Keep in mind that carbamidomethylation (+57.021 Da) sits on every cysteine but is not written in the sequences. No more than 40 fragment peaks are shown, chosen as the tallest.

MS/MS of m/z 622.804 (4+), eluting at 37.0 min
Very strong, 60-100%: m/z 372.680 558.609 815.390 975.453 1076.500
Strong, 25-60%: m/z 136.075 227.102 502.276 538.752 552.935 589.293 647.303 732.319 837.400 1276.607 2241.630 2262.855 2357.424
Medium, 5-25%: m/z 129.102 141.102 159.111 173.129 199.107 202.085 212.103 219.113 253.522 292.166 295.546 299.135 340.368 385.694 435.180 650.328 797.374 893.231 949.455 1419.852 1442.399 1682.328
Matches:
#1 YKEPEPAPNSVSITGSVDDHFAK, fairly confident, 90%
Modified residues: none
Formula: C110H166N28O38
Calculated mass: 2487.1918 Da
Explained intensity: 65%
Bonds covered: 9 of 22
From protein: Transcription cofactor vestigial-like protein 4 (VGLL4, Q14135)
Species: Homo sapiens
Observed mass: 2487.187 Da
Residues whose order the peaks leave open: Y1-K2, E3-E5, P8-V11, S12-I13, G15-V17, H20-K23
Fragment annotation: 129.102 y1-H2O; 136.075 Y immonium; 199.107 internal EP-CO; 212.103 internal PN; 219.113 internal FA; 227.102 internal EP; 292.166 b2; 299.135 internal PNS; 372.680 b6++; 502.276 y4; 538.752 y10++; 558.609 y16+++; 647.303 b5; 732.319 y6; 797.374 b7-H2O; 815.390 b7; 837.400 y16++; 975.453 y9; 1076.500 y10; 1276.607 y12

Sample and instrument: The sample analysed here came from Homo sapiens. Frag. method: HCD.